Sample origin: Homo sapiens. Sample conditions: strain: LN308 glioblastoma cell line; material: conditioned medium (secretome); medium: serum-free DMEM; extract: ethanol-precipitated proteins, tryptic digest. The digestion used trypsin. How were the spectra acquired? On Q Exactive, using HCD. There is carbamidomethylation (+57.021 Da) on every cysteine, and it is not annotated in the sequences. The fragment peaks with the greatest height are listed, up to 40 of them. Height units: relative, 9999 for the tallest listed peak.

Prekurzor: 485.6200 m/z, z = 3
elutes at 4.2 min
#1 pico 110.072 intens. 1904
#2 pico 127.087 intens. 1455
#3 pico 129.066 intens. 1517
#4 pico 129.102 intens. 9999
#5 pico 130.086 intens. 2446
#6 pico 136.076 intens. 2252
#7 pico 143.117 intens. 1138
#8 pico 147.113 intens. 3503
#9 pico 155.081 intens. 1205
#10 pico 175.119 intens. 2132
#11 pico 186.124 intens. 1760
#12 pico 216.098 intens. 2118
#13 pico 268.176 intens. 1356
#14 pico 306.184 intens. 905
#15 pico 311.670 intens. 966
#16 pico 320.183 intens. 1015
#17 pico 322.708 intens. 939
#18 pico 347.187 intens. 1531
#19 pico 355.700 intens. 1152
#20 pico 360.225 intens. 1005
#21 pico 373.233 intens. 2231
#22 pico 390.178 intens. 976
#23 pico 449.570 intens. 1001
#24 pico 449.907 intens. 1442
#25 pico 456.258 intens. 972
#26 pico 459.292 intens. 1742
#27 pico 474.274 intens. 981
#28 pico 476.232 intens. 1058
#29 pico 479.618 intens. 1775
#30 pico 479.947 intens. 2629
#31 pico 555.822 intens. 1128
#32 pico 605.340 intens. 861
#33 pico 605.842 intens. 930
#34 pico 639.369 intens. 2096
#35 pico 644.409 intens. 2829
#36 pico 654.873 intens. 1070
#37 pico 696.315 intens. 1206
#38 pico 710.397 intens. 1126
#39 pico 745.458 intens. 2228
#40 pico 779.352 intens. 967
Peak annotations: 127.087 = internal-PG-CO | 129.066 = internal-GA | 129.102 = y1-H2O | 130.086 = y1-NH3 | 147.113 = y1 | 155.081 = internal-PG | 186.124 = internal-GK | 268.176 = b2-NH3 | 311.670 = b6-NH3++ | 320.183 = b6++ | 322.708 = y6++ | 347.187 = b7-NH3++ | 355.700 = b7++ | 360.225 = y3 | 373.233 = y7++ | 459.292 = y4 | 479.618 = precursor-H2O+++ | 479.947 = precursor-NH3+++ | 605.340 = b12++ | 605.842 = b12++ isotope | 644.409 = y6 | 654.873 = b13++ | 710.397 = b7 | 745.458 = y7
Peptide call: KRPGAEATGKVNVK
ID confidence: 0.99
Modifications: none | Formula: C62H111N21O19 | Precursor error: +1.1 ppm | Cleavages seen: 7 of 13 | Source protein: Ephrin type-B receptor 4 (EPHB4, P54760) | Location: 149-162 | Organism: Homo sapiens | Precursor neutral mass: 1453.838 Da | Residues the ladder does not order: K1-E6, G9-K10